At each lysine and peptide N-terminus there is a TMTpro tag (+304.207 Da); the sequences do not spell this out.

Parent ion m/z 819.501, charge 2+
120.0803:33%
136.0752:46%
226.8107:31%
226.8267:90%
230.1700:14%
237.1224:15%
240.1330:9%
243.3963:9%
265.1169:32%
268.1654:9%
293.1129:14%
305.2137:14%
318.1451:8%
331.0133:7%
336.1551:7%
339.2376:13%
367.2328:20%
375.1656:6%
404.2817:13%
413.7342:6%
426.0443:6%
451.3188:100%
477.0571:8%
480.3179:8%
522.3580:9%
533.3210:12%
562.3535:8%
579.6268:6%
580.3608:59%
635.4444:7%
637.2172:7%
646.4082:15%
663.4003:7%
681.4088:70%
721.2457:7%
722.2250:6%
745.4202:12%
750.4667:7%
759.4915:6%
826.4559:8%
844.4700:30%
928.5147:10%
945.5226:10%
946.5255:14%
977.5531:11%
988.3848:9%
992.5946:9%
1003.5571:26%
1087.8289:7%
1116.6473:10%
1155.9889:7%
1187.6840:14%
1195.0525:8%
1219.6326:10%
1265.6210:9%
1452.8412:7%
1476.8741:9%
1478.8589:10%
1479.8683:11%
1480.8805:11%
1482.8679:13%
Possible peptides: {"VELIEDLAK": "confident"}
Elemental formula: C62[13C]14H130N12[15N]4O22
Share of listed intensity explained: 24%
Species: Bdellovibrio bacteriovorus
Precursor neutral mass: 1636.987 Da
Stretches of unproven order: none
Annotated peaks: y1 (451.3188), y2 (522.3580), y3 (635.4444), y4 (750.4667), y6 (992.5946), b1 (404.2817), b2 (533.3210), b3 (646.4082), b4 (759.4915), b6 (1003.5571), b7 (1116.6473), b8 (1187.6840), cleaved tag (305.2137)

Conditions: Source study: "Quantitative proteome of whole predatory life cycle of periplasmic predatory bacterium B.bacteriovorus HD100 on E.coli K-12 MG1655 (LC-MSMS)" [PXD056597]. Biological source: Bdellovibrio bacteriovorus HD100. Conditions of this sample: strain: HD100 and K-12 MG1655; material: cell pellet; genotype: wild type; medium: Ca/HEPES buffer. The sample was digested using trypsin. Acquisition instrument: Orbitrap Fusion Lumos.